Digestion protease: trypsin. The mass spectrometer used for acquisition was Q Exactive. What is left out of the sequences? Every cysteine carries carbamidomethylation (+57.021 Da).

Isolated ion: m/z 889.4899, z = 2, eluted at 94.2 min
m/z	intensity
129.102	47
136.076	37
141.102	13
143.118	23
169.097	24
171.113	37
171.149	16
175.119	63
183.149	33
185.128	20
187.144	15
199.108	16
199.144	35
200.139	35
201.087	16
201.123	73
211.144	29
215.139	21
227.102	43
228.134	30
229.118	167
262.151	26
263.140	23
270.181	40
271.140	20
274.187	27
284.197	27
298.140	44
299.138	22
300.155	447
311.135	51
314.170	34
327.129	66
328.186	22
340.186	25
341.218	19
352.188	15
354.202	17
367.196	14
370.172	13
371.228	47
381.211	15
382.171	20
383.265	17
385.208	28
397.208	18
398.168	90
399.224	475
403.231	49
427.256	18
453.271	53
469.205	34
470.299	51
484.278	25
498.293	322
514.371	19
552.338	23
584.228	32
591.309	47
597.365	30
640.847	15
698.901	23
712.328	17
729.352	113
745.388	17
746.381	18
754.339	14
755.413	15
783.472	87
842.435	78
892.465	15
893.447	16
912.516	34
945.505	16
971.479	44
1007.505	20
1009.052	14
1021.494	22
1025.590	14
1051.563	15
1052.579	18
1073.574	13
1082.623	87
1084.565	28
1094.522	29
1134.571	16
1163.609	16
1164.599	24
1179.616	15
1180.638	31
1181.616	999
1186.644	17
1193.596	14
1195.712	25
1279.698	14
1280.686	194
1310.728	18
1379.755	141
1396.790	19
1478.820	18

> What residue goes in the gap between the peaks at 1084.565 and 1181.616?
Between the peaks lies a gap of 97.051, matching proline (P), for which the residue mass is 97.053.

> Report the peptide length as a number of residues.
16 residues long.

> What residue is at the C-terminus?
It is arginine (R).

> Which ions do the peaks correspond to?
143.118 = AV-CO internal | 171.113 = AV internal | 171.149 = VV-CO internal | 175.119 = y1 | 183.149 = PL-CO internal | 185.128 = LA internal | 199.144 = VV internal | 201.123 = a2 | 211.144 = PL internal | 229.118 = b2 | 270.181 = AVV internal | 274.187 = y2 | 284.197 = LAV internal | 300.155 = b3 | 327.129 = PND internal | 340.186 = PLE internal | 371.228 = a4 | 381.211 = b4-H2O | 383.265 = LAVV internal | 399.224 = b4 | 403.231 = y3 | 453.271 = PLEL internal | 470.299 = a5 | 498.293 = b5 | 591.309 = y10++ | 597.365 = b6 | 640.847 = y11++ | 712.328 = y6-NH3 | 729.352 = y6 | 842.435 = y7 | 971.479 = y8 | 1084.565 = y9 | 1163.609 = y10-H2O | 1164.599 = y10-NH3 | 1181.616 = y10 | 1280.686 = y11 | 1379.755 = y12 | 1478.820 = y13

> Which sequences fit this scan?
* DLAVVVPLELPNDEVR (99%)